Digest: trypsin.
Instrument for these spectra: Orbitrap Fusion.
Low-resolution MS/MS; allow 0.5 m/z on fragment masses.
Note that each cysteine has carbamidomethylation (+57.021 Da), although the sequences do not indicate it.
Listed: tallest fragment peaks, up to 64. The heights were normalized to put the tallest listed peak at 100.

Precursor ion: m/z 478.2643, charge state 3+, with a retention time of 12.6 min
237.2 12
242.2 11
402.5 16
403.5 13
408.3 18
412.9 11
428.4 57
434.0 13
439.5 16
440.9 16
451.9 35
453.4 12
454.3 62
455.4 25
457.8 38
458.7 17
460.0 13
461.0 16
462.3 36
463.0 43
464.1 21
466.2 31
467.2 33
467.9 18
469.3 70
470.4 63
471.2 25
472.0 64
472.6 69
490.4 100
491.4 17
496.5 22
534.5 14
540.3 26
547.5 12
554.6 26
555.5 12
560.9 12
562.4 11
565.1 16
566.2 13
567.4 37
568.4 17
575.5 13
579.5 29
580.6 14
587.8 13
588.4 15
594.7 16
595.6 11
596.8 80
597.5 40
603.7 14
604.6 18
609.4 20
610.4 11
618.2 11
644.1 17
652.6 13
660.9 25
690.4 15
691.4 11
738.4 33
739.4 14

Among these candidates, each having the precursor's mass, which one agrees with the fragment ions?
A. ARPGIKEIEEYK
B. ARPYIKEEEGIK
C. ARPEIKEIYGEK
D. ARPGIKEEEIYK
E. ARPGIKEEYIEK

C, which is ARPEIKEIYGEK. Tally of matched b and y ions: 7 for A, 5 for B, 13 for C, 6 for D and 6 for E.

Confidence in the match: confident
Marked peaks:
  496.5 y4
  609.4 y5 +I
  738.4 y6 +E
  434.0 y7^2 +K
  490.4 y8^2 +I
  603.7 y10^2 +PE
  454.3 b4
  567.4 b5 +I
  412.9 b7^2 +KE
  469.3 b8^2 +I
  579.5 b10^2 +YG
  644.1 b11^2 +E
  472.6 precursor-H2O^3
  455.4 b4 13C
  568.4 b5 13C
  739.4 y6 13C